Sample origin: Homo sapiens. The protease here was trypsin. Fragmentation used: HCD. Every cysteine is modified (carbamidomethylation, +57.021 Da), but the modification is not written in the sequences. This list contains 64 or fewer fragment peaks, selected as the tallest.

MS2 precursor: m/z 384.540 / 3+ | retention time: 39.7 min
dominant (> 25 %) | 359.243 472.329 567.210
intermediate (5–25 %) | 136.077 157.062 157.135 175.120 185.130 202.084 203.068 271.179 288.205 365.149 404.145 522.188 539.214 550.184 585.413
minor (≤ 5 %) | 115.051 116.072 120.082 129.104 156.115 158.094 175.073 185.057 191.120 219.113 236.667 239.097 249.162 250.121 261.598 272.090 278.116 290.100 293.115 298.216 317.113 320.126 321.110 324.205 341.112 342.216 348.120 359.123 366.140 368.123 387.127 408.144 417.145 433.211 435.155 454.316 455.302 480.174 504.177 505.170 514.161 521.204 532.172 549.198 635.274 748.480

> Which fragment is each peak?
175.12 = y1 +R; 288.21 = y2 +I; 359.24 = y3 +A; 472.33 = y4 +I; 236.67 = y4^2+; 585.41 = y5 +I; 748.48 = y6 +Y; 203.07 = b2 +SD; 290.10 = b3 +S; 404.15 = b4 +N; 567.21 = b5 +Y; 158.09 = y1-NH3; 271.18 = y2-NH3; 342.22 = y3-NH3; 454.32 = y4-H2O; 455.30 = y4-NH3; 185.06 = b2-H2O; 272.09 = b3-H2O; 549.20 = b5-H2O; 550.18 = b5-NH3; 175.07 = a2; 539.21 = a5; 157.14 = int IA-CO; 185.13 = int IA; 202.08 = int SN; 250.12 = int NY-CO; 278.12 = int NY; 298.22 = int IIA; 317.11 = int DSN; 365.15 = int SNY; 480.17 = int DSNY; 136.08 = imm Y

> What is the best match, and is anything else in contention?
SDSNYIIAIR, 90%

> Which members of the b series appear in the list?
b2, b3, b4 and b5.